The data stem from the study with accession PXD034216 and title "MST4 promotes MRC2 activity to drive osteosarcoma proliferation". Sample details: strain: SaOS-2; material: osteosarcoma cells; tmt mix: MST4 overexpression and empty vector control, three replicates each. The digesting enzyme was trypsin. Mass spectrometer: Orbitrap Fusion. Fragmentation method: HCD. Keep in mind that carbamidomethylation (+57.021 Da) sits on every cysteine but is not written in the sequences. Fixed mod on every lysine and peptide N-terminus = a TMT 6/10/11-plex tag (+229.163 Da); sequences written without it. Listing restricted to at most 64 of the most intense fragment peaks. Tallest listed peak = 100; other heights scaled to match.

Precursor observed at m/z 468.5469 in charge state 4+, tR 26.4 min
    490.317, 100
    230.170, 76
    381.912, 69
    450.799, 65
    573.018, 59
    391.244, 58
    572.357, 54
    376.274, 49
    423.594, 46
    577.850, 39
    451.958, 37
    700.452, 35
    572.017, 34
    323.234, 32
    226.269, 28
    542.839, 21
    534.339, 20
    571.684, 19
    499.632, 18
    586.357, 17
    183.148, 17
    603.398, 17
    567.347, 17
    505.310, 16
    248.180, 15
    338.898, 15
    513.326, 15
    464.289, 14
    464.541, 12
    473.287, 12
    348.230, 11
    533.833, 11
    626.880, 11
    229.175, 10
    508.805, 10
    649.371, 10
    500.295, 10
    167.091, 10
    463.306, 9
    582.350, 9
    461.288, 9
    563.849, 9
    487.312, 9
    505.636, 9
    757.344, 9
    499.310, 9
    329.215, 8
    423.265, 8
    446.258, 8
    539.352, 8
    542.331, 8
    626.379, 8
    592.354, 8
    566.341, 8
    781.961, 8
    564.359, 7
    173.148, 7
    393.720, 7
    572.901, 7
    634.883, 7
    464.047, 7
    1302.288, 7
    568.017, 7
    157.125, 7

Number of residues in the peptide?
Residues: 10.

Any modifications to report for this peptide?
No.

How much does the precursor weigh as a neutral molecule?
The expression (m/z − 1.00728) × 4 evaluates to 1870.158 Da.

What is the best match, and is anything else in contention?
1) RVAEKEPINK [0.95]

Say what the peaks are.
y1+ = 376.27 | y2+ = 490.32 | y3+ = 603.40 | y4+ = 700.45 | b5+++ = 348.23 | b6++ = 586.36 | b6+++ = 391.24 | b7++ = 634.88 | b7+++ = 423.59 | b8+++ = 461.29 | b9+++ = 499.31 | y2-NH3+ = 473.29 | b3-NH3+ = 539.35 | b5-NH3++ = 513.33 | b6-NH3++ = 577.85 | b7-NH3++ = 626.38 | precursor-H2O++++ = 464.05 | precursor-NH3++++ = 464.29 | tag ion = 230.17 | precursor-NH3++++ 13C = 464.54 | b7-NH3++ 13C = 626.88